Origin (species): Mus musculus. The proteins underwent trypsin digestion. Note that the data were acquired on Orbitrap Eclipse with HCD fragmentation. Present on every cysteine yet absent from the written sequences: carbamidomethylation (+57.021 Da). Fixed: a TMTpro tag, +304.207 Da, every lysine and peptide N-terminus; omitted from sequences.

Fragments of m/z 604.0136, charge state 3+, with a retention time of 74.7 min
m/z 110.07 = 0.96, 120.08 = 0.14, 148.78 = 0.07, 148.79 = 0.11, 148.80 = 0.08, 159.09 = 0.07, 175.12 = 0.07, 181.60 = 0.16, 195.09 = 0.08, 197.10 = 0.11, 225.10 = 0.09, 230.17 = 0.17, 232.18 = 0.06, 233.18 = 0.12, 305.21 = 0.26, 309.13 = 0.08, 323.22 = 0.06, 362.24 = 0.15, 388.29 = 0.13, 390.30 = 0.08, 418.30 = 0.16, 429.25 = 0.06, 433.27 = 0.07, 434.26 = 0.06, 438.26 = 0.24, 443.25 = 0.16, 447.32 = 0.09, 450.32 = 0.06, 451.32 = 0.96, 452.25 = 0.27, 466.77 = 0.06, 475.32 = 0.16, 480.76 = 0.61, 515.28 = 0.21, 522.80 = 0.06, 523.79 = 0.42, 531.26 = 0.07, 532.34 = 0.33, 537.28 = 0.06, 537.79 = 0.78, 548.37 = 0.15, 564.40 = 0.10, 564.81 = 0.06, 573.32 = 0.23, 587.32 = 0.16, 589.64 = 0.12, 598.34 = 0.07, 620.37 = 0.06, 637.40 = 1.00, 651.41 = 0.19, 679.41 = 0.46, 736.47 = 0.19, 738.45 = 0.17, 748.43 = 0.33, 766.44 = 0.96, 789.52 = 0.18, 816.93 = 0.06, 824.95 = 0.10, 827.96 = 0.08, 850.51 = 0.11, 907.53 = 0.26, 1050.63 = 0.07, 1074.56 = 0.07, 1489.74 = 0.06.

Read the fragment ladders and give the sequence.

Precursor m/z = 604.0136, charge = 3+, neutral mass = 1809.019 Da.

y series read C-terminus first; origin at water plus a proton (19.018):
y1 451.32: +432.30 = K(+304.21)
y2 637.40: +186.08 = W
y3 736.47: +99.07 = V
y4 850.51: +114.04 = N
y5 907.53: +57.02 = G
Intact peptide (MH+) less the final y ion: 902.50 = a gap, left open

b series, N-terminal end first, starting from the mass of a proton (1.007):
b1 362.24: +361.23 = G with the terminal +304.21
b2 475.32: +113.08 = L/I
b3 532.34: +57.02 = G
b4 679.41: +147.07 = F
b5 766.44: +87.03 = S
b(n) 1074.56: +308.12 = a gap, left open
Beyond the last b ion, up to the whole peptide (MH+, less water): 717.46 = a gap, left open

b 766.44 plus y 907.53 differs from the neutral mass plus two protons by 137.06 = H

We match the spectrum to GIGFSHGNVWK, calculated mass 1809.018 Da. Caveat: nothing in these steps tells L from I.

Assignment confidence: 0.99
Identified fragments: 451.32 is y1; 637.40 is y2; 736.47 is y3; 850.51 is y4; 907.53 is y5; 522.80 is y6²⁺; 362.24 is b1; 475.32 is b2; 532.34 is b3; 679.41 is b4; 766.44 is b5; 452.25 is b6²⁺; 480.76 is b7²⁺; 1074.56 is b8; 537.79 is b8²⁺; 587.32 is b9²⁺; 620.37 is y2-NH3; 748.43 is b5-H2O; 443.25 is b6-H2O²⁺; 447.32 is a2; 651.41 is a4; 738.45 is a5; 598.34 is p-NH3³⁺; 195.09 is internal HG; 197.10 is internal SH-CO; 225.10 is internal SH; 309.13 is internal HGN; 110.07 is imm H; 120.08 is imm F; 159.09 is imm W; 305.21 is tag ion